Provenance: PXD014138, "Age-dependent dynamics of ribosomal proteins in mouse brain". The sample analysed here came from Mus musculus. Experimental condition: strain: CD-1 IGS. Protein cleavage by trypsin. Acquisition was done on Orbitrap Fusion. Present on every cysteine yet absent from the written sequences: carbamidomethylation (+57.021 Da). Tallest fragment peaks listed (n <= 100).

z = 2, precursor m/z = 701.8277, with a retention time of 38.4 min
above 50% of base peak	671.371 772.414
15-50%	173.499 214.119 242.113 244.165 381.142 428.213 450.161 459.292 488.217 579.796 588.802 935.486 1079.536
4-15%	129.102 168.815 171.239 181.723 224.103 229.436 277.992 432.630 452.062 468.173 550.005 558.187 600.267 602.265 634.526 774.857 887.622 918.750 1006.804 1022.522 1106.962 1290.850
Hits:
1. [Gln->pyro-Glu]-QDPGSYTPDSKPK, probability 99%
Calculated monoisotopic mass: 1401.6412 Da
Backbone bonds with an ion: 8 of 12
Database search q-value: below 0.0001
Observed mass: 1401.641 Da
Residues whose order the peaks leave open: Q1-D2, P8-D9, S10-K11, P12-K13
Peak assignments: 244.17 [y2 +PK] | 459.29 [y4 +SK] | 671.37 [y6 +PD] | 772.41 [y7 +T] | 935.49 [y8 +Y] | 1022.52 [y9 +S] | 1079.54 [y10 +G] | 588.80 [y11^2 +P] | 381.14 [b4] | 468.17 [b5 +S] | 129.10 [y1-18] | 579.80 [y11-18^2] | 450.16 [b5-18] | 224.10 [internal-PGS-18] | 242.11 [internal-PGS] | 428.21 [internal-PDSK]